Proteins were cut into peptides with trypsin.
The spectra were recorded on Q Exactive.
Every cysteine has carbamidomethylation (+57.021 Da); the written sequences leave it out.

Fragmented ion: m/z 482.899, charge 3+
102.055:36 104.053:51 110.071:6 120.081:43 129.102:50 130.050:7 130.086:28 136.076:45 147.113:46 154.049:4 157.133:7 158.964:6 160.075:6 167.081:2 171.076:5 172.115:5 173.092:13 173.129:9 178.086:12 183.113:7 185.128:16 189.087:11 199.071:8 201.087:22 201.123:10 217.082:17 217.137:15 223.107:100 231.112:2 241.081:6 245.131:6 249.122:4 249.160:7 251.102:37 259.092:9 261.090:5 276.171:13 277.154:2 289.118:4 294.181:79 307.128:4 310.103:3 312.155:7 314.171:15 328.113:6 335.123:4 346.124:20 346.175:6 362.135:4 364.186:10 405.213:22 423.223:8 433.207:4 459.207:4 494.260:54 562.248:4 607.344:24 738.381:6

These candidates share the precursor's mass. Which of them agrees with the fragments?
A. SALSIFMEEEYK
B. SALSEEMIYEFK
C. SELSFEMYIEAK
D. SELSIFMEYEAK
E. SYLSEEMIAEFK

The answer is E, SYLSEEMIAEFK.

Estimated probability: 99%
What each peak is:
147.113  y1
294.181  y2
423.223  y3
494.260  y4
607.344  y5
738.381  y6
251.102  b2
364.186  b3
129.102  y1-H2O
130.086  y1-NH3
276.171  y2-H2O
277.154  y2-NH3
405.213  y3-H2O
346.175  b3-H2O
433.207  b4-H2O
562.248  b5-H2O
223.107  a2
157.133  internal IA-CO
173.092  internal AE-CO
173.129  internal LS-CO
183.113  internal LS-H2O
185.128  internal IA
189.087  internal SE-CO
199.071  internal SE-H2O
201.087  internal AE
201.123  internal LS
217.082  internal SE
217.137  internal MI-CO
241.081  internal EE-H2O
245.131  internal MI
259.092  internal EE
261.090  internal EM
314.171  internal IAE
328.113  internal SEE-H2O
346.124  internal SEE
459.207  internal LSEE
102.055  immonium E
104.053  immonium M
120.081  immonium F
136.076  immonium Y